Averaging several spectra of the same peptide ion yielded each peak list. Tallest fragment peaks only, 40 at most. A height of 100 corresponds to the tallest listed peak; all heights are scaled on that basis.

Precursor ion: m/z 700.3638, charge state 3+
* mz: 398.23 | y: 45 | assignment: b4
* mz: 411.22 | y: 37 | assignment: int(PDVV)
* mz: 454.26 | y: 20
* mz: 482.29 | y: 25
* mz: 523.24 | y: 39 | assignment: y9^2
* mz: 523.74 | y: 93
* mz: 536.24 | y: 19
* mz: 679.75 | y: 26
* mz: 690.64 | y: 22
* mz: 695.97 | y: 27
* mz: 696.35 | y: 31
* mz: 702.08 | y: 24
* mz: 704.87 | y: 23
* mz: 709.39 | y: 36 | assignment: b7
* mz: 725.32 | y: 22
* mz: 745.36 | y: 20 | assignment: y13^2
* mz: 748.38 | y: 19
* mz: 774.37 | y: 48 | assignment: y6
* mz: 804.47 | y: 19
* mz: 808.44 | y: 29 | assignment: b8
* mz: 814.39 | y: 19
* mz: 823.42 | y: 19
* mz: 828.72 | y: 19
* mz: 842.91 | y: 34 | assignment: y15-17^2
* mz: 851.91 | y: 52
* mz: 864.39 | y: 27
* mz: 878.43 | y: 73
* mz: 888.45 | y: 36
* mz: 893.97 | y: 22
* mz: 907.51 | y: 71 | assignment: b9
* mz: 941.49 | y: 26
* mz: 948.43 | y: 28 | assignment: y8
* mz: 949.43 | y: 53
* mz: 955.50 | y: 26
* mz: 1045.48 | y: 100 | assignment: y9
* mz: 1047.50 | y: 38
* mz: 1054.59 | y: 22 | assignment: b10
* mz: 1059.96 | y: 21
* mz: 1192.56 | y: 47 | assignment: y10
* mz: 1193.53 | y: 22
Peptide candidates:
1. AVNLPDVVVFPSSQDEVQR 90%
Theoretical neutral mass: 2098.0695 Da | Cleavages seen: 8 of 18

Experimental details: The material is from Zea mays. Frag. method: CID.